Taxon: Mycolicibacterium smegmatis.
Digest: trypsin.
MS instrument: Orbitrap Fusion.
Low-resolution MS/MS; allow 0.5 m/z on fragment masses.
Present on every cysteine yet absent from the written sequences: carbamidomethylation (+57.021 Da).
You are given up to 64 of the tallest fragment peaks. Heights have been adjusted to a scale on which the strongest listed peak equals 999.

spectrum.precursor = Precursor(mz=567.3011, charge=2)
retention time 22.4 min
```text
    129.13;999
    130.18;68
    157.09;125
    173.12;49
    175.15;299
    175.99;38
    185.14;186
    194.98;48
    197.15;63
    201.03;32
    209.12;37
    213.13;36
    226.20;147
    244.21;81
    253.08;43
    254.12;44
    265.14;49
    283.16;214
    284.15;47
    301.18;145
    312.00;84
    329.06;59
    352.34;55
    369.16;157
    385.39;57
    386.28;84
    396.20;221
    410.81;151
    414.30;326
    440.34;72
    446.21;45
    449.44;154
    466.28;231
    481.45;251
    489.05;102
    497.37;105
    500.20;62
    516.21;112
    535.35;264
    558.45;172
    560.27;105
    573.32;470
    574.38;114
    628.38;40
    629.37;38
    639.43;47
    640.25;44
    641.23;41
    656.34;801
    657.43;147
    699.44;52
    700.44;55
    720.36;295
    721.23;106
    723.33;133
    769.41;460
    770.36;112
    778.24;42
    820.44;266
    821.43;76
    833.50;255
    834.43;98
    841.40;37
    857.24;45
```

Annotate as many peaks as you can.
y1 +R 175.15, y5 573.32, y6 +F 720.36, y7 +L 833.50, b2 +GA 129.13, b3 +D 244.21, b4 +G 301.18, b5 +L 414.30, y1-H2O 157.09, b3-H2O 226.20, b4-H2O 283.16, b5-H2O 396.20, p-H2O++ 558.45, y5 13C 574.38, y6 13C 721.23, y7 13C 834.43

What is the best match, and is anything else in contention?
GADGLFEIVGR
Estimated probability: 99%
Competing matches: none found

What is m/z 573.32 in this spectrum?
What appears at m/z 573.32 is y5, namely the last 5 residues (EIVGR), charge 1+.

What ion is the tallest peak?
The m/z 129.13 peak is b2, meaning the first 2 residues (GA), charge 1+.

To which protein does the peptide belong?
AMP-dependent synthetase and ligase (MSMEI_2409, I7G047), residues 357 to 367; it is shared, with other genes numbering 1.

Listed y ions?
y1, y5, y6 and y7.